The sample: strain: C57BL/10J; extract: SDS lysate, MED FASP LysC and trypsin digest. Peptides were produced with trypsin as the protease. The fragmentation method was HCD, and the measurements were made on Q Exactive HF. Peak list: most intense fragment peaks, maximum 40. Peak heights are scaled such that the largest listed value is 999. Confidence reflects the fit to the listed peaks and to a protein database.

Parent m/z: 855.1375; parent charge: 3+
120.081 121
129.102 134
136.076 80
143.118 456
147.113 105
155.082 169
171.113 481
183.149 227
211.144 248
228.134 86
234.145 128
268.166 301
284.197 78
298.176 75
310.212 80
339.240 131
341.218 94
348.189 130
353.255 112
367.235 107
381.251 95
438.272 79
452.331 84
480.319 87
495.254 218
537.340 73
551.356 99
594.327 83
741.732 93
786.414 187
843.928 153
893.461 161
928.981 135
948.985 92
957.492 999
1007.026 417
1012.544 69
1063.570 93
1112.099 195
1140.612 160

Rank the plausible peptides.
AVLGPLVGAVDQGTSSTRFLVFNSK (99%)

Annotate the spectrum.
imm(F)	120.081
y1-H2O	129.102
a2	143.118
y1	147.113
int(GP)	155.082
b2	171.113
int(PL-CO)	183.149
int(PL)	211.144
int(VGA)	228.134
y2	234.145
int(LGP)	268.166
b3	284.197
int(PLV)	310.212
b4	341.218
y3	348.189
int(VLGP)	367.235
int(LGPL)	381.251
b5	438.272
y4	495.254
int(PLVGAV)	537.340
b6	551.356
y5	594.327
y14++	786.414
y15++	843.928
y16++	893.461
y18-NH3++	948.985
y18++	957.492
y19++	1007.026
y20++	1063.570
y21++	1112.099
y22++	1140.612

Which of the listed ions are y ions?
y1, y2, y3, y4, y5, y14, y15, y16, y18, y19, y20, y21 and y22.